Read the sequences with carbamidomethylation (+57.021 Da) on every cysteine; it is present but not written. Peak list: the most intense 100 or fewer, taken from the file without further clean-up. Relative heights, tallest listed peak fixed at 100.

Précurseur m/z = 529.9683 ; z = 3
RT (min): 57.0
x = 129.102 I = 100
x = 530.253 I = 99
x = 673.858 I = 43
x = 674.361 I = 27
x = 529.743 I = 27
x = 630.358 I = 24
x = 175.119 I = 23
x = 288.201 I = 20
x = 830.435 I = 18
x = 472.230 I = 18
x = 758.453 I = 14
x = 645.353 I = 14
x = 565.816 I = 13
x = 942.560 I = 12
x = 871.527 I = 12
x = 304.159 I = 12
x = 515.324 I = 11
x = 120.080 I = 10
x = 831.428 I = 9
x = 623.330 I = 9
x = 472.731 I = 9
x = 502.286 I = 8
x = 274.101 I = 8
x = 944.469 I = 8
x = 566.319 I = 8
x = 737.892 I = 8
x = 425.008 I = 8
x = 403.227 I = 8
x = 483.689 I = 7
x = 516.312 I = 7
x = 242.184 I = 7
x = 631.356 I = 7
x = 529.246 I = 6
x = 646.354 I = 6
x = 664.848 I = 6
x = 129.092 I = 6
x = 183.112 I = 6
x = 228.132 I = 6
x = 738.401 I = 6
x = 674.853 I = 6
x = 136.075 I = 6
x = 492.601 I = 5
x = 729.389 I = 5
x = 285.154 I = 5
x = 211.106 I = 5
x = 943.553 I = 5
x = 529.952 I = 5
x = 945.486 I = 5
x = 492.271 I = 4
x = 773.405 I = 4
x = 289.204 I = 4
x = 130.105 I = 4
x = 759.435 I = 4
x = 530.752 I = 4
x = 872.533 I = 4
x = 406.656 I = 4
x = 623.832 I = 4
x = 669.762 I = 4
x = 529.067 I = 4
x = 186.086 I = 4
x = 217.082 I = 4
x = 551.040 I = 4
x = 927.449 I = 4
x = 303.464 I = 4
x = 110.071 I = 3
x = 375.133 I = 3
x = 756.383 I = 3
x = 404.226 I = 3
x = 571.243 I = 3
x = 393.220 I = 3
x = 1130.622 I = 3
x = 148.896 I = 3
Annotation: y_1 +R at 175.119 | y_4 +QLV at 515.324 | y_5 +D at 630.358 | y_6 +K at 758.453 | y_7 +L at 871.527 | y_8 +A at 942.560 | y_10 +GM at 1130.622 | y_10(2+) at 565.816 | y_11(2+) +D at 623.330 | y_12(2+) +T at 673.858 | y_13(2+) +K at 737.892 | y_13(3+) at 492.271 | b_2 +LK at 242.184 | b_8 at 830.435 | y_12-H2O(2+) at 664.848 | y_13-NH3(2+) at 729.389 | internal TDG at 274.101 | y_13(3+) 13C at 492.601 | y_10(2+) 13C at 566.319 | y_11(2+) 13C at 623.832 | y_5 13C at 631.356 | y_12(2+) 13C at 674.361 | y_7 13C at 872.533
Match: LKTDGMALKDQLVR (prob. 99%)
Precursor error: +1.0 ppm
Backbone bonds with an ion: 10 of 13
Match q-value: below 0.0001
From protein: YtxH domain-containing protein (BATR1942_02625, A0ABM5LUE9)
Measured neutral mass: 1586.883 Da
Probable co-eluting peptide: LNGQEIDLR (2+, m/z 529.29): b_2 at 228.132 | b_3 at 285.154 | y_2 at 288.201 | y_3 at 403.227 | y_4 at 516.312 | y_5 at 645.353 | y_6 at 773.405 | y_8 at 944.469

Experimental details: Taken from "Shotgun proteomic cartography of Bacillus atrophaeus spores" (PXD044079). The sample was taken from Bacillus atrophaeus ATCC 9372. Recorded for this sample: strain: ATCC 9372; material: spores; extract: SDS-PAGE single band, trypsin digest. Digest: trypsin. The experiment used Q Exactive HF as its mass spectrometer.